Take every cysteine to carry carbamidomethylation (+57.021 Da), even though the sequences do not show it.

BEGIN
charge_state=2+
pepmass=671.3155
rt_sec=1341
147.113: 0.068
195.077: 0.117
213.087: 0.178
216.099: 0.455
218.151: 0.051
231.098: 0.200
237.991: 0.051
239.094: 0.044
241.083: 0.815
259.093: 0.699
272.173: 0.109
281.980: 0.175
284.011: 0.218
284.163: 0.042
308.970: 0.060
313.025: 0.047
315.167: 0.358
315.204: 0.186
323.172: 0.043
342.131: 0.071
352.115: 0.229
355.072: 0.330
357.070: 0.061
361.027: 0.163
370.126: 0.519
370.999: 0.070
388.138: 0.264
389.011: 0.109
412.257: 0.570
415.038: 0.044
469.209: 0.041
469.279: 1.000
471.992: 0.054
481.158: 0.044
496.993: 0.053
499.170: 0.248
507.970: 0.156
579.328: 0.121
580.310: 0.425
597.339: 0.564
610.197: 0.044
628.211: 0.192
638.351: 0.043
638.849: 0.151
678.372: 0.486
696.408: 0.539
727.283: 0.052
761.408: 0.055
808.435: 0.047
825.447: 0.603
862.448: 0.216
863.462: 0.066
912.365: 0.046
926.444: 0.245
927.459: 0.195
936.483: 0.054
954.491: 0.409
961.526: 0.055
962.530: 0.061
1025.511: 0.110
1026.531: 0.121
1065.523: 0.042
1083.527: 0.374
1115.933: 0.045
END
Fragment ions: y1 at 147.113; y2 at 218.151; y3 at 315.204; y4 at 412.257; y5 at 469.279; y6 at 597.339; y7 at 696.408; y8 at 825.447; y9 at 954.491; y10 at 1083.527; b2 at 259.093; b3 at 388.138; y6-NH3 at 580.310; y9-H2O at 936.483; y10-H2O at 1065.523; b2-H2O at 241.083; b3-H2O at 370.126; b4-H2O at 499.170; b5-H2O at 628.211; b6-H2O at 727.283; b8-H2O at 912.365; a2 at 231.098; internal GPPA at 323.172
Call: EEEEEVQGPPAK
Match probability: 99%
Mods: none; From protein: Nucleolar and coiled-body phosphoprotein 1 (NOLC1, Q14978); Location: 92-103; Protein's organism: Homo sapiens; Precursor neutral mass: 1340.616 Da; Stretches of unproven order: none

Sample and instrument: The material is from Homo sapiens. Fragmentation | HCD.